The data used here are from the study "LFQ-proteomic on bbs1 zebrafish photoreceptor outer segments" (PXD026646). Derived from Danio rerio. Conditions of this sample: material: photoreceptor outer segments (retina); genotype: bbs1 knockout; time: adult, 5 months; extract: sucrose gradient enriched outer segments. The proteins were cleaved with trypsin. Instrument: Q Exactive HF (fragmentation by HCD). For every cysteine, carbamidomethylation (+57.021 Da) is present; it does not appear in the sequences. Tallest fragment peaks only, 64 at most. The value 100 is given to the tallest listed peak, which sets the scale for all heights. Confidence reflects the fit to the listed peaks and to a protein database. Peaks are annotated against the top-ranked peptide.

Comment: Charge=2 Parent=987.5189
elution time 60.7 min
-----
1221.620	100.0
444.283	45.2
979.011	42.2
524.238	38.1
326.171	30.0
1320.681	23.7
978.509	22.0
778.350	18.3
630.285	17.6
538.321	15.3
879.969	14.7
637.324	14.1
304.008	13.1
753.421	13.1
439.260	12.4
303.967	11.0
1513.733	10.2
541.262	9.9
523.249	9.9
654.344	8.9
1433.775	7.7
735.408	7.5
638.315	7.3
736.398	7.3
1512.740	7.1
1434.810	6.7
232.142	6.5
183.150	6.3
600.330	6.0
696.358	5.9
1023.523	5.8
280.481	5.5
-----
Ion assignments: 444.283 y4+, 696.358 y6+, 1023.523 y9+, 1221.620 y11+, 1320.681 y12+, 1433.775 y13+, 879.969 y16++, 541.262 b5+, 654.344 b6+, 753.421 b7+, 523.249 b5-H2O+, 524.238 b5-NH3+, 637.324 b6-NH3+, 735.408 b7-H2O+, 736.398 b7-NH3+, 1512.740 b14-H2O+, 1513.733 b14-NH3+, 978.509 precursor-H2O++, 979.011 precursor-NH3++, 326.171 internal-PID, 538.321 internal-PIDIV
Possible identities:
1. QSPIDIVPTQAQHDPSLK: 0.90
Formula: C86H140N24O29 | Calculated mass: 1973.0218 Da | Matched intensity: 80% | Protein: Carbonic anhydrase (cahz, Q92051) | Protein positions: 28-45 | Protein's organism: Danio rerio | Order not fixed by the main ion series: Q1-S2, P3-D5, P8-T9, Q10-Q12, H13-D14, P15-K18